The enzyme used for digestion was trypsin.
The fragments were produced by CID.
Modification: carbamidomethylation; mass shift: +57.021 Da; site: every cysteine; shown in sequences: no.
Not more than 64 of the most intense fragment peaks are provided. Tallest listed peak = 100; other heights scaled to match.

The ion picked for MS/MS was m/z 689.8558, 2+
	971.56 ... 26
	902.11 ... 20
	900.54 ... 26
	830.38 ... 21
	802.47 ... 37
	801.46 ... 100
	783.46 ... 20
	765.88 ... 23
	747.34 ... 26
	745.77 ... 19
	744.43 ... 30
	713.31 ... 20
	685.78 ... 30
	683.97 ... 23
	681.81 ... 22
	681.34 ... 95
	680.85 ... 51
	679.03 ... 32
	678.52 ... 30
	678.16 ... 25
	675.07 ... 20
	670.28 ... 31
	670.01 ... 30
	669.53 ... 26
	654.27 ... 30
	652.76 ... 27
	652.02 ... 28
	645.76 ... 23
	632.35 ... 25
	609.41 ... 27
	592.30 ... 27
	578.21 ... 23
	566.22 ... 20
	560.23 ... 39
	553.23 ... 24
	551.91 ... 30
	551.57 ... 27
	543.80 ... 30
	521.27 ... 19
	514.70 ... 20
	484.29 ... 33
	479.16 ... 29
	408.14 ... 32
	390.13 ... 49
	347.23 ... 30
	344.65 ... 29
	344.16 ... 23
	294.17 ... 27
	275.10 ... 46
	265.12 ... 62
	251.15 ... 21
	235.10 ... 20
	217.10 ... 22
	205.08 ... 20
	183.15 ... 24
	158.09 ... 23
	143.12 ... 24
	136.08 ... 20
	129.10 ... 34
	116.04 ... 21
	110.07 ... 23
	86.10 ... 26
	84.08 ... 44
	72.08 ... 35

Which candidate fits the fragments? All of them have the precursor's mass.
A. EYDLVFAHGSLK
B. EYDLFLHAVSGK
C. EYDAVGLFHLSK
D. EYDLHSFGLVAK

C = EYDAVGLFHLSK. Totals of matched b and y ions: 4 for A, 3 for B, 8 for C and 3 for D.

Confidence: confident, 99%
Fragment ions:
  72.08 imm. V
  84.08 imm. K-NH3
  86.10 imm. L/I
  110.07 imm. H
  129.10 y1-H2O
  136.08 imm. Y
  265.12 a2
  275.10 b2-H2O
  347.23 y3
  390.13 b3-H2O
  408.14 b3
  484.29 y4
  543.80 y10(2+)
  560.23 b5-H2O
  680.85 prec-H2O(2+)
  681.34 prec-NH3(2+)
  744.43 y6
  783.46 y7-H2O
  801.46 y7
  900.54 y8
  971.56 y9